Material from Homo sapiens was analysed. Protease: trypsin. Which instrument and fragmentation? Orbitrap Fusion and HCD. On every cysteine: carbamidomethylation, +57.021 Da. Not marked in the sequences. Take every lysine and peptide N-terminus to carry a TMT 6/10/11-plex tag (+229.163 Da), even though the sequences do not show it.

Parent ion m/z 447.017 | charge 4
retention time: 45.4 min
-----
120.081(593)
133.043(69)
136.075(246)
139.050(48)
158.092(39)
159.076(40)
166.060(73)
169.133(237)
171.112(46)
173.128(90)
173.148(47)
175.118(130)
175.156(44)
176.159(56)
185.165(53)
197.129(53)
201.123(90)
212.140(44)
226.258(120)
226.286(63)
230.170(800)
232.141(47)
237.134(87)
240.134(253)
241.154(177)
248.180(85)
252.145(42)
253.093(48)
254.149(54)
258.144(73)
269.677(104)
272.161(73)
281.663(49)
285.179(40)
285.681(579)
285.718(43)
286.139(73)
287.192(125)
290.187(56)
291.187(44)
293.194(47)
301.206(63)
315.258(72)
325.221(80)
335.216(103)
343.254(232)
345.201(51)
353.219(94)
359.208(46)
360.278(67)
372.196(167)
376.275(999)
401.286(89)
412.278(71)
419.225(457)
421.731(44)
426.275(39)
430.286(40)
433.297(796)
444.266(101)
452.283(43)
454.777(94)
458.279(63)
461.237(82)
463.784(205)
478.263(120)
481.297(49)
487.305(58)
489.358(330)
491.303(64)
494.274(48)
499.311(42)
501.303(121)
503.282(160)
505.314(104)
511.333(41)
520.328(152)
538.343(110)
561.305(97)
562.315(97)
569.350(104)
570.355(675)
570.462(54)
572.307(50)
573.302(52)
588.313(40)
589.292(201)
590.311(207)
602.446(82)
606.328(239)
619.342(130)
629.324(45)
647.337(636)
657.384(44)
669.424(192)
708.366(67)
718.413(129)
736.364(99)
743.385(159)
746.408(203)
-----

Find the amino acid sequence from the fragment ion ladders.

The precursor at m/z 447.017 with charge 4+ has a neutral mass of 1784.039 Da.

y ladder, read from the C-terminal end, beginning with water plus a proton (19.018):
y1 376.275: +357.257 = K(+229.16)
y2 433.297: +57.022 = G
y3 570.355: +137.058 = H
y4 669.424: +99.069 = V
Difference between MH+ and the last y ion: 1115.62 = residues left unassigned

b-ion ladder, read starting at the N-terminus, from a single proton (1.007):
b1 343.254: +342.247 = L/I with the terminal +229.16
b2 503.282: +160.028 = C(+57.02)
b3 590.311: +87.029 = S
b4 647.337: +57.026 = G
b5 746.408: +99.071 = V

The complement of y 669.424 lies 370.22 from b 746.408: residues left unassigned

Partial sequence: LCSGV(370.22 Da)VHGK. Mass does not tell L from I, so L stands for either.

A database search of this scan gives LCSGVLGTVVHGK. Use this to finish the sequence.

370.22 = LGTV (calculated 370.222)
Peptide mass: 1784.038 Da (calculated).

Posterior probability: 99%
Annotation: 133.04 Imm-C(cam), 230.17 whole tag, 240.13 GTV-H2O internal, 254.15 LGT-H2O internal, 258.14 GTV internal, 272.16 LGT internal, 285.68 y_3 2+, 315.26 a_1, 335.22 y_4 2+, 343.25 b_1, 376.28 y_1, 433.30 y_2, 454.78 y_7-H2O 2+, 463.78 y_7 2+, 503.28 b_2, 520.33 y_8 2+, 562.32 a_3, 570.36 y_3, 572.31 b_3-H2O, 590.31 b_3, 619.34 a_4, 629.32 b_4-H2O, 647.34 b_4, 669.42 y_4, 718.41 a_5, 746.41 b_5